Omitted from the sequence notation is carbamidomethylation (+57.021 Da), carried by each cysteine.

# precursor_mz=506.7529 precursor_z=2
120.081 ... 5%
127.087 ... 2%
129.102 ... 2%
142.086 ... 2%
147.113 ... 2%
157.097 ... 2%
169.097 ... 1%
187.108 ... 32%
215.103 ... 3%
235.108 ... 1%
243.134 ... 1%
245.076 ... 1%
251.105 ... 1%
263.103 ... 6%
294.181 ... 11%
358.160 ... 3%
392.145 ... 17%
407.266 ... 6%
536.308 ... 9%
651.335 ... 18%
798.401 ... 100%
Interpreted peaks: 147.113 -> y1, 294.181 -> y2, 407.266 -> y3, 536.308 -> y4, 651.335 -> y5, 798.401 -> y6, 215.103 -> b2, 129.102 -> y1-H2O, 187.108 -> a2, 235.108 -> internal FD-CO, 243.134 -> internal EL, 245.076 -> internal DE, 263.103 -> internal FD, 358.160 -> internal DEL, 392.145 -> internal FDE, 120.081 -> F immonium
Likeliest peptide: DVFDELFK, probability 99%
PTMs: none; Precursor error: -0.1 ppm; Explained intensity: 96%; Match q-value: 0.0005; Protein match: Gamma-parvin (PARVG, Q9HBI0); Position in protein: 196-203; Protein's organism: Homo sapiens; Residues whose order the peaks leave open: D1-V2

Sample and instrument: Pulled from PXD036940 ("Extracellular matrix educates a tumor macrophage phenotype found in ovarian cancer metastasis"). The sample was sourced from Homo sapiens. Experimental condition: clinical group: ovarian cancer metastasis; extract: ECM enrichment, urea solubilization, trypsin digest. Digestion: trypsin. MS used: Q Exactive.